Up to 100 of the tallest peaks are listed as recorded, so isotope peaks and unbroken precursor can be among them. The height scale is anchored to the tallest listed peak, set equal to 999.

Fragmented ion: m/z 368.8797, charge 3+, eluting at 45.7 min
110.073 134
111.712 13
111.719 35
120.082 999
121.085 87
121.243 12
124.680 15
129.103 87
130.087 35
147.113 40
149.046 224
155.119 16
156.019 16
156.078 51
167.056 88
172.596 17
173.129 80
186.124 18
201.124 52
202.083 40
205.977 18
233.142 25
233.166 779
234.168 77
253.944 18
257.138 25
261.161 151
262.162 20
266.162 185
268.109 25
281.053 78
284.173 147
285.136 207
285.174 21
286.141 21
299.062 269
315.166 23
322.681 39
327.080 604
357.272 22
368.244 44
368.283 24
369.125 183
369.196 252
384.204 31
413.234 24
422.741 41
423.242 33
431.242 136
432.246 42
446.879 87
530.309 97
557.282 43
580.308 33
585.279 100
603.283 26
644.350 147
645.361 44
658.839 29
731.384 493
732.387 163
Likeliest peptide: LFLSNVFHK 99%
Modifications: none
Precursor mass error: +4.1 ppm
Matched intensity: 65%
Bonds covered: 7 of 8
Precursor neutral mass: 1103.617 Da
Stretches of unproven order: L1-F2
Fragment matches: imm. H = 110.073, imm. F = 120.082, imm. F 13C = 121.085, y1-H2O = 129.103, y1-NH3 = 130.087, y1 = 147.113, internal LS-CO = 173.129, internal LS = 201.124, internal SN = 202.083, a2 = 233.166, a2 13C = 234.168, internal FH-CO = 257.138, b2 = 261.161, b2 13C = 262.162, y2-H2O = 266.162, y2 = 284.173, internal FH = 285.136, y2 13C = 285.174, internal FH 13C = 286.141, internal LSN = 315.166, y5^2+ = 322.681, internal VFH = 384.204, y3-H2O = 413.234, y7^2+ = 422.741, y7^2+ 13C = 423.242, y3 = 431.242, y3 13C = 432.246, y4 = 530.309, y5 = 644.350, y6 = 731.384, y6 13C = 732.387

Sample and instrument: Sample from Homo sapiens. Method used for fragmentation: HCD.